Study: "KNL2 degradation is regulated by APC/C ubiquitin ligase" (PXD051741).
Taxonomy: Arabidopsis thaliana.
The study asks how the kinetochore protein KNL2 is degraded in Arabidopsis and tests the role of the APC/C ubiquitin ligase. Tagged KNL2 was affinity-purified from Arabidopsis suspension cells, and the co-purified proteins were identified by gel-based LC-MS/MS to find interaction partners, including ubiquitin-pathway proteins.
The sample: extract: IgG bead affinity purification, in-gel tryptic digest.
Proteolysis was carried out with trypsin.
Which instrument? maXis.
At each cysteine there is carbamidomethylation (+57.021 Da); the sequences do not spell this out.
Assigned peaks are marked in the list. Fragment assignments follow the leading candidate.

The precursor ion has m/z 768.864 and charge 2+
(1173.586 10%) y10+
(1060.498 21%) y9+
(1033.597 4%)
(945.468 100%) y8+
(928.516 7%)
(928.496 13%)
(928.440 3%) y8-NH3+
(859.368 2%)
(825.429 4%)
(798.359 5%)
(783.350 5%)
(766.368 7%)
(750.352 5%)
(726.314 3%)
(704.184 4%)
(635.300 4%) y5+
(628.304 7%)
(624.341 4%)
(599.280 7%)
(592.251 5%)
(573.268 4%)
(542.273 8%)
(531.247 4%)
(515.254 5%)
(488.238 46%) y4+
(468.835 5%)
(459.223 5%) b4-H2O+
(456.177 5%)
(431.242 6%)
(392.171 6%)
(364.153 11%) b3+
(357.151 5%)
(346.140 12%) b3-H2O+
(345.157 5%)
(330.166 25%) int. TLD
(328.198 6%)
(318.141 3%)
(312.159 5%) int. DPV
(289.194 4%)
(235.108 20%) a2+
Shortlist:
1. DFTLDPVNFPEDK: very likely
Mods: none
Chemical formula: C70H101N15O24
Theoretical neutral mass: 1535.7144 Da
Matched intensity: 63%
Bonds covered: 5 of 12
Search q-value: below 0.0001
Observed mass: 1535.713 Da